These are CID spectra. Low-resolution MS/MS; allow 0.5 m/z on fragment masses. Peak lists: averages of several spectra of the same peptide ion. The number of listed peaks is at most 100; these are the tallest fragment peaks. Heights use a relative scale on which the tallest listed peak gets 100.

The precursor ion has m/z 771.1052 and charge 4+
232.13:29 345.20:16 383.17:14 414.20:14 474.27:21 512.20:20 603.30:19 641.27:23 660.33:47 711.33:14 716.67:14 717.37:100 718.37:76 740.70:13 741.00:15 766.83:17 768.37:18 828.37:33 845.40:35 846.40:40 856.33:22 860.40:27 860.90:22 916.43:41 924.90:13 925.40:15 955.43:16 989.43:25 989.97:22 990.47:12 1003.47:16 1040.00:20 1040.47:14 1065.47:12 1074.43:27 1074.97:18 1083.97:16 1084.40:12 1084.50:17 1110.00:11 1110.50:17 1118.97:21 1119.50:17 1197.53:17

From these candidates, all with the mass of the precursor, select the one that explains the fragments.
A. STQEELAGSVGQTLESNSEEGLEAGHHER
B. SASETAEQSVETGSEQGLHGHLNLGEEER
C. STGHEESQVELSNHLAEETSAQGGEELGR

STGHEESQVELSNHLAEETSAQGGEELGR, choice C. Matched b and y ions per candidate: 3 for A, 5 for B and 23 for C.

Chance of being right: 0.99
Explained peaks: y2 at 232.13; y3 at 345.20; b4 at 383.17; y4 at 474.27; b5 at 512.20; y5 at 603.30; b6 at 641.27; y6 at 660.33; y7 at 717.37; prec-H2O++++ at 766.83; b14++ at 768.37; y8-NH3 or a8 at 828.37; y8 at 845.40; b8 at 856.33; b16++ at 860.40; y9 at 916.43; b17++ at 925.40; b9 at 955.43; b18++ at 989.43; y10 at 1003.47; b19++ at 1040.00; b20-H2O++ at 1074.43; b20++ at 1083.97; b10 at 1084.50; b21-H2O++ at 1110.00; b21++ at 1118.97; b11 at 1197.53